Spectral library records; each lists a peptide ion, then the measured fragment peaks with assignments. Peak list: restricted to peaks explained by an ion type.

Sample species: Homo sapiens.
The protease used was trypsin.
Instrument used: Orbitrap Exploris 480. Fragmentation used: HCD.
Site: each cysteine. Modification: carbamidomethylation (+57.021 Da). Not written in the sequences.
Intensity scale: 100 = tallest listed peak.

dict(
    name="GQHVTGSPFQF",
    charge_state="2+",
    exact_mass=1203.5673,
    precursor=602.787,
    ms2={1039.487: (9, "b10"), 911.433: (64, "b9"), 893.429: (12, "b9-H2O"), 667.312: (85, "b7"), 649.299: (38, "b7-H2O"), 639.314: (13, "a7"), 580.282: (8, "b6"), 538.265: (18, "y4"), 523.263: (13, "b5"), 520.247: (9, "b10(2+)"), 511.250: (13, "b10-H2O(2+)"), 456.220: (21, "b9(2+)"), 447.217: (9, "b9-H2O(2+)"), 422.214: (21, "b4"), 382.686: (80, "b8(2+)"), 373.680: (33, "b8-H2O(2+)"), 373.186: (29, "internal-PFQ"), 323.145: (18, "b3"), 294.142: (19, "y2"), 277.115: (32, "y2-NH3"), 276.133: (52, "y2-H2O"), 166.086: (22, "y1"), 120.080: (100, "imm(F)")}
)
P(correct): 0.99

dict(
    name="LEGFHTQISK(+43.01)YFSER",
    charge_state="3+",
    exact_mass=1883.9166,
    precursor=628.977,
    ms2={1301.651: (6, "y10"), 1284.616: (8, "y10-NH3"), 1200.591: (6, "y9"), 1184.593: (5, "b10"), 1183.570: (7, "y9-NH3"), 1072.540: (8, "y8"), 1013.505: (14, "b9"), 995.493: (8, "b9-H2O"), 959.447: (18, "y7"), 942.428: (27, "y7-NH3"), 926.460: (21, "b8"), 886.424: (11, "y14(2+)"), 877.917: (18, "y14-NH3(2+)"), 877.417: (6, "y14-H2O(2+)"), 872.426: (10, "y6"), 856.414: (14, "b14(2+) isotope"), 855.908: (12, "b14(2+)"), 855.393: (18, "y6-NH3"), 821.898: (17, "y13(2+)"), 813.385: (64, "b7"), 795.372: (9, "b7-H2O"), 791.378: (6, "b13(2+)"), 711.346: (8, "y11-NH3(2+)"), 701.323: (100, "y5"), 667.318: (6, "b6-H2O"), 584.289: (10, "b5"), 538.259: (78, "y4"), 471.195: (5, "internal-EGFH"), 443.202: (7, "internal-GFHT"), 407.196: (9, "b7(2+)"), 391.189: (32, "y3"), 351.165: (6, "y5(2+)"), 342.156: (14, "y5-H2O(2+)"), 243.134: (29, "b2"), 215.138: (55, "a2"), 175.118: (21, "y1"), 136.075: (29, "imm(Y)"), 120.081: (13, "imm(F)"), 110.071: (13, "imm(H)")}
)
P(correct): 0.90